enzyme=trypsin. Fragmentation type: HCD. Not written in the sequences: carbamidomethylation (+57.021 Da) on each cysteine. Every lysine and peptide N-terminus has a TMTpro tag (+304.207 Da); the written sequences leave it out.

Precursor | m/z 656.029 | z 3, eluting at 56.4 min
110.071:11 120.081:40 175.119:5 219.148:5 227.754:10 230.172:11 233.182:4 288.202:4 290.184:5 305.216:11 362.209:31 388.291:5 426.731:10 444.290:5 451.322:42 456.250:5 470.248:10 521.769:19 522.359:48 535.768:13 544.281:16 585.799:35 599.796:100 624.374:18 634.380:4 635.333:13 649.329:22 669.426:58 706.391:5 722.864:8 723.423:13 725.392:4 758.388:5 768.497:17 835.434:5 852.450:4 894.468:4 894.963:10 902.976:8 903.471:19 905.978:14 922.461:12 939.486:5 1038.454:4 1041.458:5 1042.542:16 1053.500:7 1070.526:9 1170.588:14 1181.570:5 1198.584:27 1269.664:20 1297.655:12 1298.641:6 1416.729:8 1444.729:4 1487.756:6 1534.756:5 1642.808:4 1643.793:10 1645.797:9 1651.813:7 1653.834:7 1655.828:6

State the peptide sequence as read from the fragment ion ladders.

Neutral precursor mass: 1965.065 Da, from m/z 656.029 at charge 3+.

y ions, from the C-terminus, starting at water plus a proton (19.018):
y1 451.322: +432.304 = K(+304.21)
y2 522.359: +71.037 = A
y3 669.426: +147.067 = F
y4 768.497: +99.071 = V
MH+ exceeds the last y ion by 1197.58, corresponding to a gap, left open

b ions read from the N-terminal end; the starting point is a proton (1.007):
b ion 852.450: +851.443 = a gap, left open
b ion 939.486: +87.036 = S
b ion 1070.526: +131.040 = M
b ion 1198.584: +128.058 = Q
b ion 1297.655: +99.071 = V
b ion 1444.729: +147.074 = F
From the final b ion to the full peptide (MH+, water subtracted): 503.33 = possibly A + K(+304.21) (order not shown)

Result: [gap 851.443]SMQVFAK, incomplete where a mass is shown.

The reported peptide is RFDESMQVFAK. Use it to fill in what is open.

851.443: (+304.21)-RFDE, 851.446 by calculation
Calculated mass 1965.064 Da; observed 1965.065 Da.

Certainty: almost certain
Peak annotations: 451.322 y1, 522.359 y2, 669.426 y3, 768.497 y4, 362.209 b3^2, 852.450 b4, 426.731 b4^2, 939.486 b5, 470.248 b5^2, 1070.526 b6, 535.768 b6^2, 1198.584 b7, 599.796 b7^2, 1297.655 b8, 649.329 b8^2, 1444.729 b9, 722.864 b9^2, 758.388 b10^2, 1487.756 y10-H2O, 706.391 b3-NH3, 835.434 b4-NH3, 922.461 b5-NH3, 1053.500 b6-NH3, 1181.570 b7-NH3, 1170.588 a7, 1269.664 a8, 1416.729 a9, 120.081 imm. F, 305.216 intact tag